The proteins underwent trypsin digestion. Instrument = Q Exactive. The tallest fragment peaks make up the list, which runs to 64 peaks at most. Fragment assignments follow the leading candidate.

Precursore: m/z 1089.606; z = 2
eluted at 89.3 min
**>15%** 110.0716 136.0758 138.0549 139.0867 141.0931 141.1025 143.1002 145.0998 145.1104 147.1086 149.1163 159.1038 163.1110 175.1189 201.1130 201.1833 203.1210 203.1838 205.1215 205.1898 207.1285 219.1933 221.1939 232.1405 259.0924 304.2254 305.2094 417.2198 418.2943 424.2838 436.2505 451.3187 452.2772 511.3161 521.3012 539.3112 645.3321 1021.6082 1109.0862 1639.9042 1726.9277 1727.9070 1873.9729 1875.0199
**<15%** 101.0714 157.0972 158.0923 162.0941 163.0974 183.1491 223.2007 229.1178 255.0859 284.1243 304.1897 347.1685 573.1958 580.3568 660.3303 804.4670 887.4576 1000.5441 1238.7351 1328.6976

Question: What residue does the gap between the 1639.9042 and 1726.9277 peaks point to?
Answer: Here the gap is 87.0235, a match for serine (S) with its residue mass of 87.0320.

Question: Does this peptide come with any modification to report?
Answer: Yes. Mods: an iTRAQ 8-plex tag on the N-terminus and deamidation on N15.

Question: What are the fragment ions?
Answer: 175.12 [y1 +R] | 232.14 [y2 +G] | 347.17 [y3 +N(deam)] | 660.33 [y6 +LAE] | 887.46 [y8 +NL] | 1000.54 [y9 +I] | 1328.70 [y12 +TNL] | 1639.90 [y15 +PLT] | 1726.93 [y16 +S] | 452.28 [b1 +(itraq8)-F] | 539.31 [b2 +S] | 158.09 [y1-NH3] | 521.30 [b2-H2O] | 424.28 [a1] | 511.32 [a2]

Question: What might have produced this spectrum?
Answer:
#1 (itraq8)-FSPLTTNLINLLAEN(deam)GR (confidence 99%)

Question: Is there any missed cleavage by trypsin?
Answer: No site was missed.